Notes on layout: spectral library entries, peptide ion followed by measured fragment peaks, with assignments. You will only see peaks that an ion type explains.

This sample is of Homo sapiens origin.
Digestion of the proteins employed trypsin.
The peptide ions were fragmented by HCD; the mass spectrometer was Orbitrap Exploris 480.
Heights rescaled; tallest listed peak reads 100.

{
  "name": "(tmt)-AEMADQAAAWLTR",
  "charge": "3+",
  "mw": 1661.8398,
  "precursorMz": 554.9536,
  "mz_values": [115.087, 143.082, 158.092, 159.092, 175.119, 187.070, 215.139, 230.128, 230.170, 244.092, 258.123, 259.139, 276.167, 301.209, 329.160, 372.221, 389.250, 402.254, 430.251, 533.299, 543.279, 561.291, 575.330, 604.331, 632.328, 646.367, 717.404, 747.353, 788.441, 875.413, 899.475, 900.483],
  "intensity_values": [18, 11, 11, 59, 41, 25, 7, 7, 21, 22, 19, 16, 20, 10, 11, 12, 36, 9, 100, 16, 6, 92, 45, 10, 62, 56, 60, 52, 27, 17, 7, 7],
  "assignment": ["internal AA-CO", "internal AA", "y1-NH3", "immonium W", "y1", "internal AD", "internal LT", "internal AW-CO", "intact tag", "internal DQ", "internal AW", "y2-NH3", "y2", "b1", "internal AAW", "y3-NH3", "y3", "a2", "b2", "a3", "b3-H2O", "b3", "y4", "a4", "b4", "y5", "y6", "b5", "y7", "b6", "y8-NH3", "y8-NH3 M+1"]
}
Posterior probability: 99%

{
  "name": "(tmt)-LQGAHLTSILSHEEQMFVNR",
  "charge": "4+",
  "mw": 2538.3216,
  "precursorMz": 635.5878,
  "mz_values": [110.071, 120.081, 173.129, 175.119, 189.087, 197.103, 201.123, 223.155, 225.099, 230.170, 251.151, 272.134, 284.161, 289.162, 302.170, 343.254, 368.719, 388.230, 425.261, 466.779, 471.313, 475.785, 510.295, 519.301, 528.334, 535.299, 566.837, 571.377, 575.847, 595.274, 599.371, 632.387, 638.791, 666.340, 666.896, 675.904, 708.437, 736.432, 777.371, 794.397, 905.424, 906.418, 923.440, 1034.477, 1052.483, 1189.537, 1276.574, 1389.659],
  "intensity_values": [100, 12, 2, 8, 2, 2, 3, 2, 4, 10, 2, 3, 6, 3, 2, 3, 21, 4, 5, 3, 3, 6, 12, 8, 14, 8, 7, 12, 2, 4, 41, 2, 2, 10, 3, 2, 2, 8, 3, 10, 2, 2, 15, 2, 15, 5, 9, 4],
  "assignment": ["immonium H", "immonium F", "internal SI-CO", "y1", "internal TS", "internal SH-CO", "internal SI", "internal HL-CO", "internal SH", "intact tag", "internal HL", "y2-NH3", "internal LTS-H2O", "y2", "internal LTS", "b1", "b5^2", "y3", "b6^2", "b7-H2O^2", "b2", "b7^2", "b8-H2O^2", "b8^2", "b3", "y4", "b9-H2O^2", "a4", "b9^2", "y9^2", "b4", "b10^2", "y10^2", "y5", "b11-H2O^2", "b11^2", "a5", "b5", "y6-NH3", "y6", "y7-H2O", "y7-NH3", "y7", "y8-H2O", "y8", "y9", "y10", "y11"]
}
Posterior probability: 99%

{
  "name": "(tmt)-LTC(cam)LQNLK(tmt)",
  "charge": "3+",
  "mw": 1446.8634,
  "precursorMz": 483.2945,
  "mz_values": [133.042, 230.170, 315.259, 343.255, 376.275, 426.292, 444.302, 489.360, 576.336, 586.371, 603.405, 604.328, 714.434, 717.420, 845.470, 959.511],
  "intensity_values": [16, 52, 5, 19, 100, 9, 29, 23, 26, 11, 29, 65, 14, 19, 5, 4],
  "assignment": ["immonium C(cam)", "intact tag", "a1", "b1", "y1", "b2-H2O", "b2", "y2", "a3", "y3-NH3", "y3", "b3", "y4-NH3", "b4", "b5", "b6"]
}
Posterior probability: 99%